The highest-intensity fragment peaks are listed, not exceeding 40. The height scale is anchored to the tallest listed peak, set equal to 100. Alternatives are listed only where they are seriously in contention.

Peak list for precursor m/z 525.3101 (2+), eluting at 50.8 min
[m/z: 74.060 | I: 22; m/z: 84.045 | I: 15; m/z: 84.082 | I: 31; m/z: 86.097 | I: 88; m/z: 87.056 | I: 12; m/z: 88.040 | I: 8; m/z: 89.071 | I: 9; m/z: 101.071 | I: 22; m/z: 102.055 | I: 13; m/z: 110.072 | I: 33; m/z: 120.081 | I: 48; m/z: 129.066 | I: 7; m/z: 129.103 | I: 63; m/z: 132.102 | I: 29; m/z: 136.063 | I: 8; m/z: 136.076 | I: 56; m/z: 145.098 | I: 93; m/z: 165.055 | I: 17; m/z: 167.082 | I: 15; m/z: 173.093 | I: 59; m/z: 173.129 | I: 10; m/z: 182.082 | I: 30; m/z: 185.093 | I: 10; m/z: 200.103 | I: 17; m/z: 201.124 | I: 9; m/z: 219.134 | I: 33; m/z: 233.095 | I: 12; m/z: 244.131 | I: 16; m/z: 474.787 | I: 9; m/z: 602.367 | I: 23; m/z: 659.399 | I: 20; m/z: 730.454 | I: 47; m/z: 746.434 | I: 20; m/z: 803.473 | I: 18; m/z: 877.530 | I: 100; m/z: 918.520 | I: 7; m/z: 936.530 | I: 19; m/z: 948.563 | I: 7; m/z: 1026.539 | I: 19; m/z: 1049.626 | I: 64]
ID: TAFKRNLSL (confidence 99%)
Modifications: none
Formula: C47H80N14O13
Calculated monoisotopic mass: 1048.6029 Da
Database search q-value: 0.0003
Residues the ladder does not order: R5-L7
Peak labels: a1 74.06 | imm K-NH3 84.08 | imm L/I 86.10 | imm N 87.06 | imm F 120.08 | y1 132.10 | a2 145.10 | b2 173.09 | y2-H2O 201.12 | y2 219.13 | y8(2+) 474.79 | y5 602.37 | y6 730.45 | y7 877.53 | b8 918.52 | y8 948.56

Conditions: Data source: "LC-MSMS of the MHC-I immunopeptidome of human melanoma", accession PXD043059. Organism of origin: Homo sapiens. Recorded for this sample: extract: MHC class I immunoprecipitated peptides. Take into account that no protease digestion was applied to these peptides. The spectra were recorded on orbitrap.